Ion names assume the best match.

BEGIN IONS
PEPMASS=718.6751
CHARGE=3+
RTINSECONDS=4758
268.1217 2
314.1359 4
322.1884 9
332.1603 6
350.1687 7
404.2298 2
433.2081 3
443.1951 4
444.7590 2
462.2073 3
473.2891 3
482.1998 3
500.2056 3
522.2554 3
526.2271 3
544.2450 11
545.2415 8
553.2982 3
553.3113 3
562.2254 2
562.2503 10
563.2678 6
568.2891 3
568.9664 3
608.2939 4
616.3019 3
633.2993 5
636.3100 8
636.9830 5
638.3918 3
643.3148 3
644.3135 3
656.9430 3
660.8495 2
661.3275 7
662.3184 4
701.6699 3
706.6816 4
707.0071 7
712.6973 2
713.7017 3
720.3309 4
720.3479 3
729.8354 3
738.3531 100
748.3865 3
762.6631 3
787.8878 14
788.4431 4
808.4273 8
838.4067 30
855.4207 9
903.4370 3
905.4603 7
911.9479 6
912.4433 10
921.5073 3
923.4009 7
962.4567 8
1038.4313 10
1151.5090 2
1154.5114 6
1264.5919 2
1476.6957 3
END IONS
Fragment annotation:
* 738.3531 = y12(2+)
* 838.4067 = y14(2+)
* 787.8878 = y13(2+)
* 912.4433 = y15(2+) M+1
* 562.2503 = b5-H2O
* 1038.4313 = y8
* 322.1884 = y2
* 962.4567 = y16(2+)
* 661.3275 = b6-H2O
* 923.4009 = y7
* 911.9479 = y15(2+)
* 314.1359 = b3-H2O
* 462.2073 = y7(2+)
* 903.4370 = y15-NH3(2+)
* 553.2982 = internal-PNLLD
* 729.8354 = y12-NH3(2+)
* 1151.5090 = y9
* 1264.5919 = y10
Sequence: ETTFTVPNLLDGHEYDFR (99%)
Molecular formula: C97H140N24O32 | Calculated monoisotopic mass: 2153.0065 Da | Precursor mass error: -1.4 ppm | Backbone bonds with an ion: 10 of 17 | Observed mass: 2153.003 Da

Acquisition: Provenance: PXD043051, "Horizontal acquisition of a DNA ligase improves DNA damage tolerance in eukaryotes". Organism of origin: Adineta vaga. Conditions of this sample: material: whole animal soluble protein extract. Cleaved with trypsin. Measurements were performed with timsTOF Pro as the instrument.